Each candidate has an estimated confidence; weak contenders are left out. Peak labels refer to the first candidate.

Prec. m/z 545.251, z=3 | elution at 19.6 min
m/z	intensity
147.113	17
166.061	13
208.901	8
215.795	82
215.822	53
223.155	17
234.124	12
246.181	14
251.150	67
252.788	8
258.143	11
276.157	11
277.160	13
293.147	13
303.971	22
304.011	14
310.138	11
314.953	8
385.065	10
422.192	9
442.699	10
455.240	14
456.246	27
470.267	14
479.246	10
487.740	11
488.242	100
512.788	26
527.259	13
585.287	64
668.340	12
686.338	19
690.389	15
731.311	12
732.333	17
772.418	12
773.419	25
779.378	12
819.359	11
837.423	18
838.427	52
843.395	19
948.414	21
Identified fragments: y1 147.11; y2-H2O 258.14; y2 276.16; y5++ 293.15; int PPD 310.14; y8-H2O++ 442.70; b4 470.27; y4 488.24; y5 585.29; b6-CH4SO 668.34; y6 686.34; b6 732.33; b7 819.36; b8 948.41
Best candidate: LREAM(ox)DSETPPDEK, almost certain
PTMs: oxidation on M5
Elemental formula: C66H108N18O28S
Calculated monoisotopic mass: 1632.7301 Da
Cleavages seen: 8 of 13
Source protein: MICOS complex subunit MIC60 (immt, Q6PFS4)
Taxon: Danio rerio
Measured neutral mass: 1632.731 Da
Order not shown by the fragments: L1-A4, M5-D6, P11-D12

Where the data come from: The sample derives from Danio rerio. Sample conditions: material: photoreceptor outer segments (retina); genotype: bbs1 knockout; time: adult, 5 months; extract: sucrose gradient enriched outer segments. Digestion of the proteins employed trypsin. The peptide ions were fragmented by HCD; the mass spectrometer was Q Exactive HF.